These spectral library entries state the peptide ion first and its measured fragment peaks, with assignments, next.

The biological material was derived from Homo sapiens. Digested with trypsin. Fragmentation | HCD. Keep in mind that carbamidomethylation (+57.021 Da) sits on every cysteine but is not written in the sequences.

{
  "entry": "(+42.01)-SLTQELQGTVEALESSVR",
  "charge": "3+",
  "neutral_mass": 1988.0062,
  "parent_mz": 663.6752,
  "mz_values": [577.299, 890.455, 761.412, 448.251, 690.378, 891.473, 225.124, 175.119, 1147.610, 272.172, 601.282, 493.273, 657.671, 120.081, 243.133, 326.172, 565.257, 483.242, 1027.508, 536.740, 1027.287, 230.114, 408.087, 258.109, 344.177, 559.507, 292.026, 136.077, 200.100, 157.134, 201.123, 212.138, 241.084, 159.962, 129.103, 162.402],
  "intensity_values": [999, 815, 606, 559, 522, 383, 234, 208, 202, 185, 185, 163, 155, 148, 142, 137, 129, 125, 124, 121, 117, 115, 113, 110, 109, 104, 93, 90, 88, 88, 85, 79, 71, 70, 67, 61],
  "ann": ["y5", "y8", "y7", "y4", "y6", "", "b2-H2O", "y1", "", "", "b5", "", "precursor-H2O(3+)", "", "b2", "b3-H2O", "", "", "", "", "", "int. TQ", "", "int. QE", "b3", "", "", "", "", "", "int. TV", "", "", "", "", ""]
}
P(correct): 99%

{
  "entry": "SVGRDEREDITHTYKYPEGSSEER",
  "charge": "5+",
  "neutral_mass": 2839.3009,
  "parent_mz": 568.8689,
  "mz_values": [136.076, 515.257, 664.289, 129.102, 110.071, 522.737, 304.162, 890.385, 520.234, 551.896, 793.333, 629.805, 175.118, 607.262, 651.313, 159.113, 433.207, 620.795, 102.055, 645.309, 443.270, 227.102, 830.894, 137.116, 698.331, 775.317, 578.021, 185.128, 561.865, 565.462, 245.077, 509.035, 120.081, 530.218, 616.301, 147.113, 644.980, 265.118, 565.270, 1053.445, 492.882, 493.570, 749.360, 838.906, 556.276, 549.905, 130.086, 251.102, 115.087, 608.275, 582.272, 445.697, 646.279, 727.343, 578.271, 644.299, 292.165, 684.339, 577.766, 596.960, 630.800, 739.849, 696.706, 607.794],
  "intensity_values": [999, 988, 938, 606, 511, 455, 416, 372, 331, 323, 320, 286, 267, 259, 220, 216, 212, 211, 200, 198, 187, 167, 156, 147, 147, 146, 144, 142, 140, 139, 137, 136, 134, 134, 133, 130, 130, 125, 122, 121, 120, 116, 109, 97, 76, 75, 74, 73, 71, 71, 71, 70, 70, 69, 67, 66, 66, 65, 65, 64, 63, 62, 62, 59],
  "ann": ["Imm-Y", "b5", "y6", "", "Imm-H", "b9(2+)", "y2", "y8", "y4", "", "y7", "b11(2+)", "y1", "y5", "", "a2", "y3", "b11-H2O(2+)", "Imm-E", "", "", "int. PE", "", "", "b12(2+)", "y7-H2O", "", "", "", "precursor-NH3(5+)", "int. DE", "", "", "int. DERE", "a6", "", "", "int. TY", "precursor-H2O(5+)", "y9", "", "", "", "", "int. TYKY", "", "", "", "", "", "y10-H2O(2+)", "y8(2+)", "y6-H2O", "", "", "b6", "int. YK", "", "", "", "", "b13-H2O(2+)", "", ""]
}
P(correct): 99%

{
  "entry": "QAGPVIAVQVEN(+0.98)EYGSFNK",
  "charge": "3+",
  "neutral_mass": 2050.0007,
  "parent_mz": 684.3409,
  "mz_values": [668.397, 637.366, 667.413, 959.409, 1088.453, 715.341, 1187.517, 552.278, 408.224, 319.187, 566.329, 436.218, 620.345, 228.134, 864.494, 549.304, 844.381, 918.509, 368.720, 847.474, 619.355, 129.102, 1070.441, 736.439, 143.118, 438.271, 261.156, 453.246, 299.171, 600.344, 325.186, 171.113, 429.087, 359.028, 548.318, 509.309, 1298.556, 339.204, 1031.593, 495.251, 136.076, 229.119, 943.440, 609.374, 226.119, 187.144, 200.139, 147.113, 201.124, 649.292, 846.491, 719.418, 215.140, 940.456, 183.113, 311.211, 297.194, 120.082, 793.389, 356.112, 169.134, 607.323, 452.288, 407.266],
  "intensity_values": [999, 475, 473, 434, 432, 321, 249, 238, 218, 212, 212, 187, 178, 170, 165, 147, 143, 141, 132, 131, 126, 117, 117, 115, 110, 106, 98, 94, 86, 86, 81, 81, 80, 77, 76, 75, 72, 72, 71, 67, 65, 64, 62, 61, 60, 60, 57, 55, 54, 50, 48, 48, 47, 47, 47, 45, 45, 44, 44, 44, 43, 43, 42, 42],
  "ann": ["", "b7", "", "y8", "y9", "y6", "y10", "y5", "y3", "", "b6", "b5-NH3", "b7-NH3", "int. VQ", "b9", "b6-NH3", "y7", "", "", "b9-NH3", "b7-H2O", "y1-H2O", "y9-H2O", "b8", "int. AV-CO", "", "y2", "b5", "int. AVQ", "", "int. AGPV", "int. AV", "", "", "b6-H2O", "", "y11-NH3", "", "", "y4", "Imm-Y", "int. VE", "", "a7", "int. AGP", "", "int. VQ-CO", "y1", "int. VE-CO", "y11-H2O(2+)", "b9-H2O", "", "", "", "", "", "", "Imm-F", "", "", "", "", "", ""]
}
P(correct): 99%